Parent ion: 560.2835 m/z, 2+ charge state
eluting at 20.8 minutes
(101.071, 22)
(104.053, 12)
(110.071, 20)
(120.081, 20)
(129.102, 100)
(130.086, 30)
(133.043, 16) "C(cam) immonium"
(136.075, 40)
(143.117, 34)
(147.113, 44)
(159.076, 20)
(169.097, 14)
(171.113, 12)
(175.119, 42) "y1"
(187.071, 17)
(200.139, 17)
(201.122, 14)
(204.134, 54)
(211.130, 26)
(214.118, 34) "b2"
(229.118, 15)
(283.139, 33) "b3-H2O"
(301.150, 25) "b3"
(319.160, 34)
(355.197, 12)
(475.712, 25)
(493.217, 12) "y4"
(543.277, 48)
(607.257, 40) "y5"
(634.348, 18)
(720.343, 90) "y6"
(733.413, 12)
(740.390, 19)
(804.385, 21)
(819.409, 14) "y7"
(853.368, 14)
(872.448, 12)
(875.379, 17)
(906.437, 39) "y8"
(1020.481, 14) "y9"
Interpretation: VNSVLNGC(cam)TR (confidence 0.99)
PTMs: carbamidomethylation on C8 | Chemical formula: C44H78N16O16S | Calculated monoisotopic mass: 1118.5502 Da | Mass error: +2.0 ppm | Cleavages seen: 7 of 9

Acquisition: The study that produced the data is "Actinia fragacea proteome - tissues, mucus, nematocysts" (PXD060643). The sample material stems from Actinia fragacea. Proteins were digested with trypsin. Spectrometer: Q Exactive HF.